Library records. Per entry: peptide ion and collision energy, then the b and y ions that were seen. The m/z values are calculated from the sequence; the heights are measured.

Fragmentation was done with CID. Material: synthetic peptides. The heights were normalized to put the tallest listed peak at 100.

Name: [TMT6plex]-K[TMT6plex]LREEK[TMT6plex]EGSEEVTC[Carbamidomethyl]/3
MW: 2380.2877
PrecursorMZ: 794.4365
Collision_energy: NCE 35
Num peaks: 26
280.096 9 y2+
428.810 7 b3++
493.332 9 b4++
557.853 10 b5++
587.428 5 b1+
637.250 2 y5+
700.512 3 b2+
724.282 7 y6+
736.482 5 b6++
763.348 21 y11++
781.303 3 y7+
801.003 7 b7++
829.514 5 b8++
841.399 3 y12++
856.613 2 b3+
873.030 3 b9++
897.941 7 y13++
910.346 2 y8+
937.551 22 b10++
985.656 3 b4+
1002.072 100 b11++
1051.607 24 b12++
1102.130 10 b13++
1114.698 64 b5+
1267.604 5 y9+
1396.646 2 y10+

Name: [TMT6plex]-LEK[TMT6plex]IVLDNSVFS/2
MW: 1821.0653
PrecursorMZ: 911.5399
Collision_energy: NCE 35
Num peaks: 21
343.254 2 b1+
472.297 13 b2+
577.899 18 b6++
635.413 80 b7++
692.434 25 b8++
735.950 82 b9++
740.416 1 y11++
781.373 2 y7+
785.484 77 b10++
829.555 7 b3+
859.019 100 b11++
880.441 4 y8+
942.639 8 b4+
1041.707 16 b5+
1154.791 9 b6+
1269.818 7 b7+
1350.783 3 y10+
1383.861 2 b8+
1470.893 2 b9+
1479.826 2 y11+
1569.962 1 b10+

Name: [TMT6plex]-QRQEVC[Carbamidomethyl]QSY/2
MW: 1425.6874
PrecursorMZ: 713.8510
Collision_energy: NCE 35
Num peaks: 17
269.113 11 y2+
358.229 11 b1+
386.219 33 b4++
397.172 6 y3+
435.753 17 b5++
514.330 61 b2+
515.769 94 b6++
535.240 11 y8++
557.202 11 y4+
579.798 100 b7++
623.314 100 b8++
642.388 22 b3+
656.271 11 y5+
771.431 28 b4+
870.500 28 b5+
1069.473 6 y8+
1158.589 11 b7+

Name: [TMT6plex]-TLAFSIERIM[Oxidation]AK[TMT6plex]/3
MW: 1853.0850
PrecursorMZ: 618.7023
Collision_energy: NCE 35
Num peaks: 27
188.642 4 y1++
297.678 3 y3++
331.218 29 b1+
354.220 4 y4++
376.276 35 y1+
432.270 100 y5++
444.302 30 b2+
447.313 39 y2+
496.792 7 y6++
515.339 36 b3+
553.334 9 y7++
574.337 57 b8++
594.348 35 y3+
596.850 17 y8++
630.879 6 b9++
662.407 26 b4+
670.384 49 y9++
704.397 10 b10++
705.902 25 y10++
707.432 29 y4+
739.916 9 b11++
749.440 36 b5+
762.445 62 y11++
862.524 19 b6+
863.533 17 y5+
991.566 45 b7+
992.576 26 y6+

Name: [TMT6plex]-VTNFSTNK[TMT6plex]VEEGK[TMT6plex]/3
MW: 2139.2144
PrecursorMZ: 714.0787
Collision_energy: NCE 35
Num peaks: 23
329.239 13 b1+
376.276 4 y1+
430.286 5 b2+
433.297 27 y2+
544.329 10 b3+
562.340 21 y3+
574.358 9 y6++
631.379 9 y7++
675.893 28 b8++
681.903 18 y8++
691.398 32 b4+
725.427 35 b9++
778.430 4 b5+
790.451 56 y5+
798.953 16 y10++
854.470 37 b11++
855.975 19 y11++
879.477 4 b6+
882.980 7 b12++
906.499 41 y12++
993.520 100 b7+
1147.709 1 y6+
1449.847 1 b9+

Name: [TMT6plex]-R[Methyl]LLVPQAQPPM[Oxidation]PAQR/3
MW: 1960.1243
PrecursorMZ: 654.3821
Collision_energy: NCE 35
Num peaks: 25
358.181 3 y6++
363.265 3 b4++
406.708 40 y7++
411.792 2 b5++
471.267 12 y4+
475.821 20 b6++
511.340 17 b7++
575.369 100 b8++
618.303 2 y5+
618.811 13 y11++
623.895 10 b9++
626.455 3 b3+
715.356 12 y6+
725.523 18 b4+
745.939 7 b11++
794.466 1 b12++
812.408 67 y7+
829.984 1 b13++
894.014 3 b14++
940.467 4 y8+
950.635 5 b6+
1011.504 4 y9+
1021.672 8 b7+
1149.731 18 b8+
1236.615 1 y11+

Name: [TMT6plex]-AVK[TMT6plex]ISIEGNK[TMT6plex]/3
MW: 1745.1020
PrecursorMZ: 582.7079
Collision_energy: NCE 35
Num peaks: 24
301.207 12 b1+
376.276 12 y1+
379.270 44 b3++
400.276 9 b2+
435.812 32 b4++
479.328 100 b5++
490.319 9 y2+
535.871 37 b6++
547.340 67 y3+
600.392 89 b7++
628.903 14 b8++
673.924 28 y8++
676.383 52 y4+
685.924 33 b9++
723.458 36 y9++
757.534 3 b3+
789.467 21 y5+
870.618 4 b4+
876.499 31 y6+
957.650 2 b5+
989.583 12 y7+
1070.734 3 b6+
1199.776 3 b7+
1370.841 1 b9+

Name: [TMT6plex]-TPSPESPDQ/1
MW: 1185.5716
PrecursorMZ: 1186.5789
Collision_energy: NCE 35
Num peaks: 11
331.218 15 b1+
359.156 19 y3+
428.271 7 b2+
446.188 12 y4+
515.303 57 b3+
672.284 63 y6+
741.398 40 b5+
828.430 44 b6+
856.368 46 y8+
925.483 51 b7+
1040.510 100 b8+

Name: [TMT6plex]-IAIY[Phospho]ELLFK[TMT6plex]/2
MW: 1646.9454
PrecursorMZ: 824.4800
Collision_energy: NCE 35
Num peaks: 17
343.254 59 b1+
375.260 2 y4++
376.276 53 y1+
414.291 61 b2+
523.344 95 y2+
527.375 38 b3+
636.428 53 y3+
749.512 39 y4+
770.405 10 b4+
878.555 14 y5+
899.448 33 b5+
1012.532 44 b6+
1121.584 41 y6+
1125.616 78 b7+
1234.669 61 y7+
1272.684 37 b8+
1305.706 100 y8+

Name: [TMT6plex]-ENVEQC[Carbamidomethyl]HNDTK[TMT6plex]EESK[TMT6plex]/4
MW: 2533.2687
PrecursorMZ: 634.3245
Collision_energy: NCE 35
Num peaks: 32
359.213 4 b1+
376.276 6 y1+
463.308 14 y2+
473.256 11 b2+
515.947 28 y9+++
539.829 12 y5++
563.761 19 b7++
569.291 10 y10+++
572.324 24 b3+
590.353 64 y6++
592.350 17 y3+
605.302 6 b11+++
611.977 15 y11+++
620.783 15 b8++
647.866 28 y7++
648.316 31 b12+++
654.991 1 y12+++
678.296 25 b9++
688.014 4 y13+++
691.330 12 b13+++
701.367 35 b4+
704.888 100 y8++
720.341 6 b14+++
721.393 12 y4+
726.028 8 y14+++
728.820 3 b10++
773.417 46 y9++
829.425 22 b5+
853.433 15 y10++
917.462 3 y11++
981.983 1 y12++
989.456 18 b6+

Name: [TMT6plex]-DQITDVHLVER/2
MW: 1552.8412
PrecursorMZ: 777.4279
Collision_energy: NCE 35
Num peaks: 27
304.162 2 y2+
345.197 21 b1+
376.724 16 y6++
403.230 4 y3+
473.256 18 b2+
484.762 2 y8++
516.314 8 y4+
519.775 19 b7++
541.304 2 y9++
576.317 25 b8++
586.340 12 b3+
605.333 3 y10++
625.851 8 b9++
653.373 12 y5+
687.387 8 b4+
690.372 8 b10++
752.441 100 y6+
802.414 93 b5+
867.468 9 y7+
901.483 22 b6+
968.516 22 y8+
1038.542 11 b7+
1081.600 10 y9+
1151.626 7 b8+
1209.659 23 y10+
1250.694 4 b9+
1379.737 18 b10+

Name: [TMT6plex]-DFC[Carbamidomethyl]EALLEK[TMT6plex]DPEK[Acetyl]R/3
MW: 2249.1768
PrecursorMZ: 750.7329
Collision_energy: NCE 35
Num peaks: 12
345.224 9 y2+
522.306 2 y6++
571.320 41 y4+
735.430 3 y10++
781.339 2 b4+
782.926 3 b9++
840.439 100 b10++
852.376 2 b5+
953.501 13 y13++
965.460 2 b6+
1038.540 3 b13++
1207.587 1 b8+

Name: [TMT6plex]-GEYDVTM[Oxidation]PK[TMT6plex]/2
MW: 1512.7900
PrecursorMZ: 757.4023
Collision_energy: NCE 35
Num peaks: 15
287.192 2 b1+
376.276 9 y1+
416.234 18 b2+
473.328 65 y2+
579.298 11 b3+
614.310 5 y8++
620.364 5 y3+
694.325 100 b4+
721.412 13 y4+
793.393 22 b5+
820.480 37 y5+
894.441 22 b6+
935.507 8 y6+
1041.476 17 b7+
1098.570 8 y7+